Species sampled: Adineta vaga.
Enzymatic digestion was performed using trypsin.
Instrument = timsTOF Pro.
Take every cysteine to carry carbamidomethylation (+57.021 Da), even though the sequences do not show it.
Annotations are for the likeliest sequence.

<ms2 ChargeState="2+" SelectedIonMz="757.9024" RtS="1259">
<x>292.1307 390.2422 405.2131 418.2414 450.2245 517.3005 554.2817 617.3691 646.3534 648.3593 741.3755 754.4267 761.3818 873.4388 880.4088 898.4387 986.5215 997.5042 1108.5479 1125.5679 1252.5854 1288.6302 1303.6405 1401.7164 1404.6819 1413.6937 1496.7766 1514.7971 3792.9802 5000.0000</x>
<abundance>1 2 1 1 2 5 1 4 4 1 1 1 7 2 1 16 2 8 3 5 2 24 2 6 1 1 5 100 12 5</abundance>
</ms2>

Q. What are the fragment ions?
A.
390.2422: b(3)
405.2131: internal-IYQ
418.2414: y(3)
554.2817: y(9)-H2O++
617.3691: b(5)
646.3534: y(5)
754.4267: b(6)
761.3818: y(6)
898.4387: y(7)
997.5042: y(8)
1108.5479: y(9)-NH3
1125.5679: y(9)
1288.6302: y(10)
1401.7164: y(11)
1514.7971: prec

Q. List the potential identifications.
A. IIYQVHDEVKDR - very strong

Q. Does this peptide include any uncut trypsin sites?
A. The enzyme failed to cut after K10, giving a count of 1.

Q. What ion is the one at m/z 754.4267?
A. At m/z 754.4267 the ion is b(6), which denotes the first 6 residues (IIYQVH), charge 1+.